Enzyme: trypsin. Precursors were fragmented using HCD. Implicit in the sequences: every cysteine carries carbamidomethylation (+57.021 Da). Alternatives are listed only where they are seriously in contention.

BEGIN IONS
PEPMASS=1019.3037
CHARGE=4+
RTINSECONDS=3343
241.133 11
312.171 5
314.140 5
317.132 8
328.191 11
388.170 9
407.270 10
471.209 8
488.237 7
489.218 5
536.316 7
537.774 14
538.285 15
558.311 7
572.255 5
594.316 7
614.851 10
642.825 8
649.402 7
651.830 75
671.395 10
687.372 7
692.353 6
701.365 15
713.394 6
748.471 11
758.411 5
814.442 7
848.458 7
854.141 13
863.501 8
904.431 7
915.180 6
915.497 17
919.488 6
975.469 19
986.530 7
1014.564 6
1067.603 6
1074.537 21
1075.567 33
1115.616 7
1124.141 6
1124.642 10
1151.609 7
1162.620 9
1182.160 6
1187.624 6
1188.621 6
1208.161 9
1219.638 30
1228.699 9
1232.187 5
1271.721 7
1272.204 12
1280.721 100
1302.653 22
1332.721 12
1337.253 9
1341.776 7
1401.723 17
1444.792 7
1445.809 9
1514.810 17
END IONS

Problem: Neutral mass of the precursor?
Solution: Mass (neutral) 4073.186 Da, computed as (m/z − 1.00728) × 4.

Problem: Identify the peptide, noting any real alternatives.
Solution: AGGMATTGKEAVLDVIPTDIHQRAPVILGSPDDVLEFLK
ID confidence: 0.99

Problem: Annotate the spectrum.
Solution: 314.140 is internal PTD; 317.132 is b4; 328.191 is internal VLD; 388.170 is b5; 407.270 is y3; 471.209 is b6-H2O; 488.237 is b11^2; 489.218 is b6; 536.316 is y4; 537.774 is b12^2; 572.255 is b7-H2O; 594.316 is b13^2; 642.825 is b14-H2O^2; 649.402 is y5; 651.830 is b14^2; 692.353 is b15-H2O^2; 701.365 is b15^2; 748.471 is y6; 854.141 is y23^3; 863.501 is y7; 904.431 is b10; 975.469 is b11; 1067.603 is y19^2; 1074.537 is b12; 1124.141 is y20^2; 1124.642 is y20^2 13C; 1162.620 is y10; 1187.624 is b13; 1188.621 is b13 13C; 1219.638 is y11; 1232.187 is y22^2; 1272.204 is y23-NH3^2; 1280.721 is y23^2; 1302.653 is b14; 1332.721 is y12; 1337.253 is y24^2; 1401.723 is b15; 1445.809 is y13; 1514.810 is b16

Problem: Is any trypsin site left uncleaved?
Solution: The chain stayed uncut after K9 and R23, which makes 2.